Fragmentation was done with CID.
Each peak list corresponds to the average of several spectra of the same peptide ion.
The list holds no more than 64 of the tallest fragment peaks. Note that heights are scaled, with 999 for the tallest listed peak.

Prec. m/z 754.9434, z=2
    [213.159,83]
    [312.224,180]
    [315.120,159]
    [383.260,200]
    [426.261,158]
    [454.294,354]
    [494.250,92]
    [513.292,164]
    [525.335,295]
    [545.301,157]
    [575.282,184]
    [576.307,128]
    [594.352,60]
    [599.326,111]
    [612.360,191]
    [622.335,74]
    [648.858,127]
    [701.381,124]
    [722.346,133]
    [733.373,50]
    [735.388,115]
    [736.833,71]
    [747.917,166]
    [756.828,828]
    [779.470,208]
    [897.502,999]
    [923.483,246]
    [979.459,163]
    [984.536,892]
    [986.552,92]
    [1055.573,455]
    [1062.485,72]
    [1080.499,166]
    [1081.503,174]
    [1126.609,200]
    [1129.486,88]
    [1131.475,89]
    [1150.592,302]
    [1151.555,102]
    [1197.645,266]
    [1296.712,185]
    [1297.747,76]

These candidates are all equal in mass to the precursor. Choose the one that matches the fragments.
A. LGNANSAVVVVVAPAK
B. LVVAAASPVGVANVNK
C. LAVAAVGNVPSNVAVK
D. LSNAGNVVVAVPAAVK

B fits best.

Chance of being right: 99%
Explained peaks:
- 897.502: y9
- 984.536: y10
- 1055.573: y11
- 454.294: b5
- 525.335: b6
- 1197.645: y13
- 383.260: b4
- 1126.609: y12
- 612.360: b7
- 1296.712: y14
- 312.224: b3
- 545.301: y5
- 648.858: y14^2+
- 701.381: y7
- 599.326: y13^2+
- 213.159: b2
- 594.352: b7-H2O